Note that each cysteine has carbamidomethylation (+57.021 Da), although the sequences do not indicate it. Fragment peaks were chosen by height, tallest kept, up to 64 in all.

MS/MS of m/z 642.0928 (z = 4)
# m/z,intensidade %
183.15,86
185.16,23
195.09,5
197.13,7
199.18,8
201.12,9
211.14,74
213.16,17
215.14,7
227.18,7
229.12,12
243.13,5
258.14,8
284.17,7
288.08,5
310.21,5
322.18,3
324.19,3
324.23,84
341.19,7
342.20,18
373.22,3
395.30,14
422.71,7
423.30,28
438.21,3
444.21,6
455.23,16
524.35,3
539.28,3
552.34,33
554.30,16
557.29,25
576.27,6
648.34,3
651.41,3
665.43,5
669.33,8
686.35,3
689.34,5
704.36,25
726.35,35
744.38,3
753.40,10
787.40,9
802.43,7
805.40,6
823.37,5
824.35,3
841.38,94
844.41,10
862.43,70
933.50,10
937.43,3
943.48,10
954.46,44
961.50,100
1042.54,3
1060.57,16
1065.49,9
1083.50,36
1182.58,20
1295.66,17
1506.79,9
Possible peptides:
1. KGEELFTGVVPILVELDGDVNGHK | 0.99
PTMs: none; Monoisotopic mass: 2564.3486 Da; Bonds covered: 18 of 23; Organism: Aequorea victoria; Cleavage: one end was not made by the enzyme
Assignments: 183.15 [int(PI-28)] | 185.16 [int(LV-28)] | 195.09 [int(GH)] | 197.13 [int(VP)] | 199.18 [int(IL-28)] | 201.12 [int(VE-28)] | 211.14 [int(PI)] | 213.16 [int(LV)] | 215.14 [int(EL-28)] | 227.18 [int(IL)] | 229.12 [int(VE)] | 243.13 [int(EL)] | 258.14 [int(TGV)] | 284.17 [y2] | 288.08 [int(DGD)] | 310.21 [int(VPI)] | 324.23 [int(PIL)] | 341.19 [y3] | 342.20 [int(LVE)] | 422.71 [b8-18(2+)] | 423.30 [int(VPIL)] | 438.21 [y4-17] | 444.21 [b4] | 455.23 [y4] | 539.28 [b5-18] | 552.34 [int(PILVE)] | 554.30 [y5] | 557.29 [b5] | 648.34 [y12(2+)] | 665.43 [int(PILVEL)] | 669.33 [y6] | 686.35 [b6-18] | 704.36 [b6] | 726.35 [y7] | 753.40 [y14(2+)] | 787.40 [b7-18] | 805.40 [b7] | 823.37 [y8-18] | 824.35 [y8-17] | 841.38 [y8] | 844.41 [b8-18] | 862.43 [b8] | 933.50 [a9] | 937.43 [y9-17] | 943.48 [b9-18] | 954.46 [y9] | 961.50 [b9] | 1060.57 [b10] | 1065.49 [y10-18] | 1083.50 [y10] | 1182.58 [y11] | 1295.66 [y12]

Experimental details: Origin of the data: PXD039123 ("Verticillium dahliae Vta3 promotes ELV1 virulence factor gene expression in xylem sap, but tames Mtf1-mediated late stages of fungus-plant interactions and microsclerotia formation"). Organism(s): Verticillium dahliae JR2. Recorded for this sample: strain: JR2; material: mycelium; medium: potato dextrose medium; time: 5 days growth; extract: GFP-Trap pull-down eluate. For digestion, trypsin was used. The mass spectrometer was Q Exactive HF. Note that fragments of known charge are reported as if singly charged.